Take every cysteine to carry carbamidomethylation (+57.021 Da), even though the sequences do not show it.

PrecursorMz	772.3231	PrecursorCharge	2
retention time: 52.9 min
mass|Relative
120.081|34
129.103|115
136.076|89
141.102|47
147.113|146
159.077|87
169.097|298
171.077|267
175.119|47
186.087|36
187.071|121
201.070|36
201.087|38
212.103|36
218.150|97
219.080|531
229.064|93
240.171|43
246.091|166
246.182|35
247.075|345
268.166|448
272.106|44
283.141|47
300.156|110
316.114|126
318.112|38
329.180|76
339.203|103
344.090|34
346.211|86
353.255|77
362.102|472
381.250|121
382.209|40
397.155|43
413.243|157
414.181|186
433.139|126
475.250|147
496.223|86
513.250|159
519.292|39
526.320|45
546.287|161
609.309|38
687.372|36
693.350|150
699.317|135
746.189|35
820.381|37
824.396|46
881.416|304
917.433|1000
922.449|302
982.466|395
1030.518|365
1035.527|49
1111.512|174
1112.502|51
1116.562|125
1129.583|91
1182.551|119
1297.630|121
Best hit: DMDAETGMFAEQAK
P(correct): 99%
Other possibilities: n/a
Modified residues: none | Chemical formula: C63H98N16O25S2 | Calculated mass: 1542.6330 Da | Mass error: -0.9 ppm | Share of listed intensity explained: 41% | Backbone bonds with an ion: 12 of 13 | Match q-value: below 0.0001 | From protein: Endolytic murein transglycosylase (mltG, A1B643) | Position in protein: 131-144
Annotation: 120.081 (imm. F) | 129.103 (y1-H2O) | 147.113 (y1) | 218.150 (y2) | 219.080 (a2) | 229.064 (b2-H2O) | 247.075 (b2) | 316.114 (internal DAE) | 318.112 (internal MDA) | 329.180 (y3-NH3) | 344.090 (b3-H2O) | 346.211 (y3) | 362.102 (b3) | 433.139 (b4) | 475.250 (y4) | 546.287 (y5) | 693.350 (y6) | 824.396 (y7) | 881.416 (y8) | 982.466 (y9) | 1111.512 (y10) | 1182.551 (y11)
Likely co-fragmented peptide: MNPAVLPGEDSGSIR, 2+, precursor 771.88. Ions: 175.119 (y1) | 246.091 (b2) | 414.181 (b4) | 513.250 (b5) | 519.292 (y5) | 820.381 (y8) | 917.433 (y9) | 1030.518 (y10) | 1129.583 (y11)

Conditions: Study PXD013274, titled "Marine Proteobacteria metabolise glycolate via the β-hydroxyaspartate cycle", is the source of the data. The specimen is from Paracoccus denitrificans PD1222. The sample: strain: PD1222; material: cells; time: mid-exponential phase; extract: SDS lysate, tryptic peptides (SP3). Proteins were proteolysed with trypsin. Tandem mass spectra were obtained on Q Exactive.